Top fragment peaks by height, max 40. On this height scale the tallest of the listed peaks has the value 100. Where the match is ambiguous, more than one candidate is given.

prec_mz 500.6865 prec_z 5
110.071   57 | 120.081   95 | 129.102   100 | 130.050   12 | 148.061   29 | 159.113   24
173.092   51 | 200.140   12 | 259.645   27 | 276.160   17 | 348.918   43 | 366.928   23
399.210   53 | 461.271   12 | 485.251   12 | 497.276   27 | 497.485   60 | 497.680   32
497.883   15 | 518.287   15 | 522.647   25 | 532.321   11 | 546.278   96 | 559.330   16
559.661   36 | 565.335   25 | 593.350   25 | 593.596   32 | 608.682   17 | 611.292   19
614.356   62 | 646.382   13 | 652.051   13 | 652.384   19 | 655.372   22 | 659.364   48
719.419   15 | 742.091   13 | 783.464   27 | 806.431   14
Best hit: NRQFLFQKKHVGRSKAQVAKE (fairly high)
Modified residues: none
Mass error: -0.8 ppm
Explained intensity: 52%
Source protein: SUMO-activating enzyme subunit 2 (UBA2, Q9UBT2)
Location: 58-78
Precursor neutral mass: 2498.396 Da
Stretches of unproven order: N1-Q3, H10-A19
Fragment annotation:
110.07	H immonium
120.08	F immonium
130.05	y1-H2O
148.06	y1
200.14	KA internal
399.21	b3
518.29	a4
522.65	y14+++
532.32	FQKK internal
546.28	b4
565.34	y15+++
614.36	y16+++
652.05	y17+++
652.38	y17+++ M+1
655.37	y12++
659.36	b5
719.42	y13++
742.09	b19+++
783.46	y14++
806.43	b6

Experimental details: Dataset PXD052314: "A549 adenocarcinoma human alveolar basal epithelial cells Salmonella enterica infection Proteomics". Species listed for the study: Escherichia coli and Homo sapiens. A549 cells infected with Salmonella enterica; MAPP proteasome-peptide isolation, proteasome pull-down and whole-cell extract; trypsin digestion for shotgun; label-free LC-MS/MS on Orbitrap Exploris 480. Sample conditions: strain: A549; material: cells. Take into account that no protease digestion was applied to these peptides. Acquired on Orbitrap Exploris 480 with HCD.